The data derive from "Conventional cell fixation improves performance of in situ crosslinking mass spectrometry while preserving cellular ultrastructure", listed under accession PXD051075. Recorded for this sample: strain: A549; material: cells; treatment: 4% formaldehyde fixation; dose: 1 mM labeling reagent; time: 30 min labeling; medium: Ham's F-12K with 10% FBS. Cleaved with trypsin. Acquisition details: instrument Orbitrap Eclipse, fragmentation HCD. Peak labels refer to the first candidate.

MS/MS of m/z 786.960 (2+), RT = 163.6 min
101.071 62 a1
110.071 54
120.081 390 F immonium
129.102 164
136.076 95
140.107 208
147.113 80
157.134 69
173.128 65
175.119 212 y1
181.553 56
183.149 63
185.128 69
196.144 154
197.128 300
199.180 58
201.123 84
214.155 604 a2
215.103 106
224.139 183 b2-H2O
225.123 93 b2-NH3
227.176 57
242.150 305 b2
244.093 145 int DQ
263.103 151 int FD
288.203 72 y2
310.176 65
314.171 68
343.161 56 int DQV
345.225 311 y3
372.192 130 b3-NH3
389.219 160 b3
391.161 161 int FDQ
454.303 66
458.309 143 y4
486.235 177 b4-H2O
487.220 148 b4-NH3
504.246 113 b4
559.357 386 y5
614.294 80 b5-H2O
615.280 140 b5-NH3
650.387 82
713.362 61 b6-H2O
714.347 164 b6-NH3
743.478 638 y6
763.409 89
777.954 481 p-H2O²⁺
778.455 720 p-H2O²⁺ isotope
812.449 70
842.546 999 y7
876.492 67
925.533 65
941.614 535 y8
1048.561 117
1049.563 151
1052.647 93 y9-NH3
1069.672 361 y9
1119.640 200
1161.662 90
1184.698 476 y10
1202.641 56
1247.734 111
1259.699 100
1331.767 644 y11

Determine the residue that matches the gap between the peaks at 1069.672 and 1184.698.
The separation is 115.026, consistent with aspartate (D) at residue mass 115.027.

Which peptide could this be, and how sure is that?
1. QLFDQVVK[+56.0262]TIGLR [0.90]

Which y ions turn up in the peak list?
y1, y2, y3, y4, y5, y6, y7, y8, y9, y10 and y11.

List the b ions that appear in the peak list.
b2, b3 and b4.